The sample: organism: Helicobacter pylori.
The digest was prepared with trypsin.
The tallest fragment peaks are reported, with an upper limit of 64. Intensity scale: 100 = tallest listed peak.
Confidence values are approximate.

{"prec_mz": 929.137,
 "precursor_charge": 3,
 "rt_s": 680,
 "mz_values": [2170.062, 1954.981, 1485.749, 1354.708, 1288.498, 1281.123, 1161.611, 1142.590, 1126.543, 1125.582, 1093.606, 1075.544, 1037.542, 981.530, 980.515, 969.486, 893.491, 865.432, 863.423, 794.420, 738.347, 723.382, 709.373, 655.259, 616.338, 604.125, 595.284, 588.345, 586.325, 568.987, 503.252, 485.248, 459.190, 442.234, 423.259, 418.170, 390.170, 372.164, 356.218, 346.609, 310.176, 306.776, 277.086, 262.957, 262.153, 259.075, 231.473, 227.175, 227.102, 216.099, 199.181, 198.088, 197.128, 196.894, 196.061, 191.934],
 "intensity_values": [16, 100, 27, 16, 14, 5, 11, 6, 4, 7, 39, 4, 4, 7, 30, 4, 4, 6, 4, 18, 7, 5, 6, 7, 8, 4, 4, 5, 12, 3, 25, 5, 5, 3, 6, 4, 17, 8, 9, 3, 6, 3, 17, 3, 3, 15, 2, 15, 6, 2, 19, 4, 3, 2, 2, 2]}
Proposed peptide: LLEM[Oxidation]ISQPESGVMNFLSVAHYLYK (confidence 99%)
Modifications: oxidation on M4
Calculated monoisotopic mass: 2784.3867 Da
Intensity explained: 77%
Measured neutral mass: 2784.389 Da
Order taken from the database: S6-Q7, P8-V12, N14-F15, Y23-K24
Peak identities:
SQ-H2O internal: 198.088
a2: 199.181
SQ internal: 216.099
PE internal: 227.102
b2: 227.175
EM[Oxidation]-H2O internal: 259.075
EM[Oxidation] internal: 277.086
y2: 310.176
b3: 356.218
AHY internal: 372.164
LEM[Oxidation] internal: 390.170
y3: 423.259
b4-H2O: 485.248
b4: 503.252
y4: 586.325
a5: 588.345
b5: 616.338
y5: 723.382
y6: 794.420
y7: 893.491
y17-NH3++: 969.486
y8: 980.515
y9: 1093.606
b10-H2O: 1126.543
y11: 1354.708
y12: 1485.749
y17: 1954.981
y19: 2170.062